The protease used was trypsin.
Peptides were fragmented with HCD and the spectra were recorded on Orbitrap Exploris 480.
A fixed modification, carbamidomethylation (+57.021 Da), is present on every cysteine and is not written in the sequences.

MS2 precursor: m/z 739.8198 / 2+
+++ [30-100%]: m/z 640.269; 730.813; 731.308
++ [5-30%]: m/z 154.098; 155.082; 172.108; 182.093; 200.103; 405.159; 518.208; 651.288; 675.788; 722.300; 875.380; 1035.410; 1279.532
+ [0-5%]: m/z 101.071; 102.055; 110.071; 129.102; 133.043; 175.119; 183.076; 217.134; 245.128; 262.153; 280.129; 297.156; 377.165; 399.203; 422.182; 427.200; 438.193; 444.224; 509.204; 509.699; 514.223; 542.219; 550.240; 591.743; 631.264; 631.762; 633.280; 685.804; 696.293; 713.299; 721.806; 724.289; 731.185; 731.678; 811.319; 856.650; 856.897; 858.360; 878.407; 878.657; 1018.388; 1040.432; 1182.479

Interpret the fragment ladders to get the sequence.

With m/z 739.8198 and charge 2+, the precursor has a neutral mass of 1477.625 Da.

y ladder (C-terminus first), start = water + proton (19.018):
y1 175.119: +156.101 = R
y2 262.153: +87.034 = S
y3 422.182: +160.029 = C(+57.02)
y4 550.240: +128.058 = Q
y5 651.288: +101.048 = T
y7 875.380: +224.092 = a gap consistent with H + S
y8 1035.410: +160.030 = C(+57.02)
y9 1182.479: +147.069 = F
y10 1279.532: +97.053 = P
MH+ - last y ion: 199.10 = a gap consistent with A + Q

b fragments, read from the N-terminus, starting with one proton (1.007):
b2 200.103: +199.096 = a gap consistent with A + Q
b3 297.156: +97.053 = P
b4 444.224: +147.068 = F

Combined: {199.096}PFC{224.092}TQCSR. These steps give only the mass of each gap.

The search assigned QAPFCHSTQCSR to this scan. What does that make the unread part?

QA weighs 199.096, for the gap of 199.096.
HS weighs 224.091, for the gap of 224.092.
Calculated mass 1477.619 Da; observed 1477.625 Da.

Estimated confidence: 99%
Peak assignments:
101.071  a1
110.071  imm. H
133.043  imm. C(cam)
172.108  a2
175.119  y1
182.093  b2-H2O
183.076  b2-NH3
200.103  b2
245.128  y2-NH3
262.153  y2
280.129  b3-NH3
297.156  b3
405.159  y3-NH3
422.182  y3
427.200  b4-NH3
438.193  y7 2+
444.224  b4
509.204  y8-H2O 2+
509.699  y8-NH3 2+
518.208  y8 2+
542.219  internal PFCH
550.240  y4
591.743  y9 2+
631.264  y10-H2O 2+
631.762  y10-NH3 2+
633.280  y5-H2O
640.269  y10 2+
651.288  y5
675.788  y11 2+
724.289  b6-NH3
730.813  parent-H2O 2+
731.308  parent-NH3 2+
811.319  b7-NH3
858.360  y7-NH3
875.380  y7
1018.388  y8-NH3
1035.410  y8
1040.432  b9-NH3
1182.479  y9
1279.532  y10